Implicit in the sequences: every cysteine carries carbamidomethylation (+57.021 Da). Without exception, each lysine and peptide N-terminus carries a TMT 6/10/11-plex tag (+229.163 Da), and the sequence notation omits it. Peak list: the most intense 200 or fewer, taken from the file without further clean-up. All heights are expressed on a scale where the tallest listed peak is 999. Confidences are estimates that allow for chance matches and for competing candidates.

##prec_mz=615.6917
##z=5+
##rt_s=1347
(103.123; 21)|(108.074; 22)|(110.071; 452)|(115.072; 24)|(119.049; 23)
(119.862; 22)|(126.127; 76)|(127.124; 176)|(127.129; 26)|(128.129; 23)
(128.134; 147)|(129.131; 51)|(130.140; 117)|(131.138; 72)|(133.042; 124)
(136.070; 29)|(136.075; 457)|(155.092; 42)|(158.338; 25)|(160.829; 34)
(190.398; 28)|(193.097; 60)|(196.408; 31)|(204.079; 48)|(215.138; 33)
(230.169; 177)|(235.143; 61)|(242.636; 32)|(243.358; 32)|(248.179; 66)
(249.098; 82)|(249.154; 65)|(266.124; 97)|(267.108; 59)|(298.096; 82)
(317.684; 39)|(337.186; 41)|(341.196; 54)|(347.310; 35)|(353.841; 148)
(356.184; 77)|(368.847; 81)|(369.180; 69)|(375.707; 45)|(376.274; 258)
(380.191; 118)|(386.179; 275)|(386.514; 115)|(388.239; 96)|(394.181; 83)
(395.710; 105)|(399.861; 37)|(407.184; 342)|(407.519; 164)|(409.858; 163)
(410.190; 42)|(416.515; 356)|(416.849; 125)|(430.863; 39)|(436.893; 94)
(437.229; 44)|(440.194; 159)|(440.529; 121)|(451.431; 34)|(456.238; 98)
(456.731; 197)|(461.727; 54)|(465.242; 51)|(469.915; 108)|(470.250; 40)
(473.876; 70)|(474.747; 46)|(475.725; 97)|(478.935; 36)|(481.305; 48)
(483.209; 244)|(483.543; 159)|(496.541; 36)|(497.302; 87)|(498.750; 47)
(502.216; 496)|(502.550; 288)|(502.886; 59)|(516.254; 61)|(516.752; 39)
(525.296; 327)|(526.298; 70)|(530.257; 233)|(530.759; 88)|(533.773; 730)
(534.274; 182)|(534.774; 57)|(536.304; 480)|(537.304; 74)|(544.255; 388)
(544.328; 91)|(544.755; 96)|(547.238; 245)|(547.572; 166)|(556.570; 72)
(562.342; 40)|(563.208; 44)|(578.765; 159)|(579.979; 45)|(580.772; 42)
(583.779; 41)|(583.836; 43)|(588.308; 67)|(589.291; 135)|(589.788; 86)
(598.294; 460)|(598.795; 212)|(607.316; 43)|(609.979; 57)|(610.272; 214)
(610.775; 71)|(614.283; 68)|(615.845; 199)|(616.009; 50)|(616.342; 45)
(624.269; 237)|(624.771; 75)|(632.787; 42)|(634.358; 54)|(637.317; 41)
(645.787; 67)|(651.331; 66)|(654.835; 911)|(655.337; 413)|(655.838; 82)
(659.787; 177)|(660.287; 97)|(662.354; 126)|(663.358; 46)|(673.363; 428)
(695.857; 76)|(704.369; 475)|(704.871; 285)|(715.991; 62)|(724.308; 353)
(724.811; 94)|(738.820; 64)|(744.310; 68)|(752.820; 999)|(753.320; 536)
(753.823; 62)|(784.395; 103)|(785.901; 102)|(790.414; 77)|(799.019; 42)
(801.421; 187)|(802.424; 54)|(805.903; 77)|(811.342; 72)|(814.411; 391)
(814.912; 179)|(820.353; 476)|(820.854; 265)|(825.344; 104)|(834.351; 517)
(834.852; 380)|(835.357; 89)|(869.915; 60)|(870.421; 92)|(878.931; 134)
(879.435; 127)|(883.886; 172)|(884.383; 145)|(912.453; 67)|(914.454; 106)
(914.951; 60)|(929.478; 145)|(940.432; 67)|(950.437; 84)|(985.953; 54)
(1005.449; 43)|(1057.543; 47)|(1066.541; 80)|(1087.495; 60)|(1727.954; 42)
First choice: TGHHQCHCAEGYVLEHQQHCK
Certainty: 99%
Modified residues: only the fixed ones
Molecular formula: C123[13C]8H198N40[15N]2O38S3
Calculated monoisotopic mass: 3073.4223 Da
Intensity explained: 75%
Fragment matches: H immonium at 110.071 | tag reporter at 126.127 | tag reporter at 127.124 | tag reporter at 127.129 | tag reporter at 128.129 | tag reporter at 128.134 | tag reporter at 129.131 | tag reporter at 130.140 | tag reporter at 131.138 | C(cam) immonium at 133.042 | Y immonium at 136.075 | cleaved tag at 230.169 | EH-H2O internal at 249.098 | HQ internal at 266.124 | EH internal at 267.108 | CH internal at 298.096 | y3²⁺ at 337.186 | y6³⁺ at 356.184 | y1 at 376.274 | LEH internal at 380.191 | b2 at 388.239 | HQQ internal at 394.181 | b5²⁺ at 395.710 | b8³⁺ at 416.515 | b8³⁺ isotope at 416.849 | y8³⁺ at 436.893 | y8³⁺ isotope at 437.229 | b9³⁺ at 440.194 | b9³⁺ isotope at 440.529 | y5-NH3²⁺ at 456.731 | y5²⁺ at 465.242 | y9³⁺ at 469.915 | y9³⁺ isotope at 470.250 | b6²⁺ at 475.725 | b10³⁺ at 483.209 | b10³⁺ isotope at 483.543 | a3 at 497.302 | b11³⁺ at 502.216 | b11³⁺ isotope at 502.550 | b11³⁺ 2nd isotope at 502.886 | b3 at 525.296 | b3 isotope at 526.298 | y6²⁺ at 533.773 | y6²⁺ isotope at 534.274 | y6²⁺ 2nd isotope at 534.774 | y2 at 536.304 | y2 isotope at 537.304 | b7²⁺ at 544.255 | b7²⁺ isotope at 544.755 | b12³⁺ at 556.570 | HHQC internal at 563.208 | y7-H2O²⁺ at 589.291 | y7-H2O²⁺ isotope at 589.788 | y7²⁺ at 598.294 | y7²⁺ isotope at 598.795 | b8²⁺ at 624.269 | b8²⁺ isotope at 624.771 | a4 at 634.358 | y8²⁺ at 654.835 | y8²⁺ isotope at 655.337 | y8²⁺ 2nd isotope at 655.838 | b9²⁺ at 659.787 | b9²⁺ isotope at 660.287 | b4 at 662.354 | b4 isotope at 663.358 | y3 at 673.363 | y9-NH3²⁺ at 695.857 | y9²⁺ at 704.369 | y9²⁺ isotope at 704.871 | b16³⁺ at 715.991 | b10²⁺ at 724.308 | b10²⁺ isotope at 724.811 | b11-NH3²⁺ at 744.310 | b11²⁺ at 752.820 | b11²⁺ isotope at 753.320 | b11²⁺ 2nd isotope at 753.823 | y4-NH3 at 784.395 | y10²⁺ at 785.901 | b5 at 790.414 | y4 at 801.421 | y4 isotope at 802.424 | y11-NH3²⁺ at 805.903 | y11²⁺ at 814.411 | y11²⁺ isotope at 814.912 | b12-H2O²⁺ at 825.344 | b12²⁺ at 834.351 | b12²⁺ isotope at 834.852 | b12²⁺ 2nd isotope at 835.357 | y12-NH3²⁺ at 870.421 | y12²⁺ at 878.931 | y12²⁺ isotope at 879.435 | b13²⁺ at 883.886 | b13²⁺ isotope at 884.383 | y5-NH3 at 912.453 | y13²⁺ at 914.454 | y13²⁺ isotope at 914.951 | y5 at 929.478 | b14²⁺ at 940.432 | b6 at 950.437 | y14-NH3²⁺ at 985.953 | y6 at 1066.541 | b7 at 1087.495

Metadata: organism=Felis catus. Sample conditions: material: kidney cortex. The proteins were cleaved with trypsin. Instrument for these spectra: Orbitrap Fusion Lumos.